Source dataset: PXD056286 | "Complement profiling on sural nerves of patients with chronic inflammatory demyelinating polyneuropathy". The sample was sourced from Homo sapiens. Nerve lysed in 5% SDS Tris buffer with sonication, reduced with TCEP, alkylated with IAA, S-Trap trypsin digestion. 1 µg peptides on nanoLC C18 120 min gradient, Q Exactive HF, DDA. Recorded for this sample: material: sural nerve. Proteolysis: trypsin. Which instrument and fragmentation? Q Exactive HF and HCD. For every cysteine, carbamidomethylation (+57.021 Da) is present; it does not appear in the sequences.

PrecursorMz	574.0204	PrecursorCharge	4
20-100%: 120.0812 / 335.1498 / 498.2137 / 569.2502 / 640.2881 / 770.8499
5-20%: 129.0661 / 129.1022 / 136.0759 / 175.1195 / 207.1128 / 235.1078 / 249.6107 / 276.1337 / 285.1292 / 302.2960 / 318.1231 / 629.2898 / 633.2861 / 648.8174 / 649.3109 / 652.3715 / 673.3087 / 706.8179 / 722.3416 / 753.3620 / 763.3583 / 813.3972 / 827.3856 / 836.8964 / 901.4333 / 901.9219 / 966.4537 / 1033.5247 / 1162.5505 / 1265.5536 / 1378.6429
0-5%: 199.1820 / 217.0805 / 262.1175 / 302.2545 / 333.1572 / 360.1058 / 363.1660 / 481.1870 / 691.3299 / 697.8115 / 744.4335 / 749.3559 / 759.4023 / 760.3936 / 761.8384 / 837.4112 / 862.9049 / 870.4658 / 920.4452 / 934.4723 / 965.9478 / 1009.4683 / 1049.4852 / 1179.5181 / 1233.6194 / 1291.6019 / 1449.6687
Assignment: GAFSEEYKRLDEDLAAYCR
Est. probability: 99%
Formula: C99H149N27O34S
Calculated mass: 2292.0481 Da
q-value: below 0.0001
From protein: 2',3'-cyclic-nucleotide 3'-phosphodiesterase (CNP, P09543)
Protein positions: 94-112
Precursor neutral mass: 2292.052 Da
Order not shown by the fragments: G1-A2, E6-K8, R9-D11, E12-D13
Peaks accounted for:
m/z 120.0812: imm F
m/z 129.0661: b2
m/z 136.0759: imm Y
m/z 175.1195: y1
m/z 207.1128: FS-CO internal
m/z 217.0805: SE internal
m/z 235.1078: FS internal
m/z 249.6107: y3++
m/z 276.1337: b3
m/z 285.1292: y4++
m/z 318.1231: y2-NH3
m/z 335.1498: y2
m/z 360.1058: DED internal
m/z 363.1660: b4
m/z 481.1870: y3-NH3
m/z 498.2137: y3
m/z 569.2502: y4
m/z 640.2881: y5
m/z 648.8174: b11++
m/z 673.3087: y16+++
m/z 691.3299: y11++
m/z 722.3416: y17+++
m/z 753.3620: y6
m/z 761.8384: b13-H2O++
m/z 770.8499: b13++
m/z 827.3856: b14++
m/z 862.9049: b15++
m/z 901.4333: y14++
m/z 965.9478: y15++
m/z 966.4537: y15++ M+1
m/z 1009.4683: y16++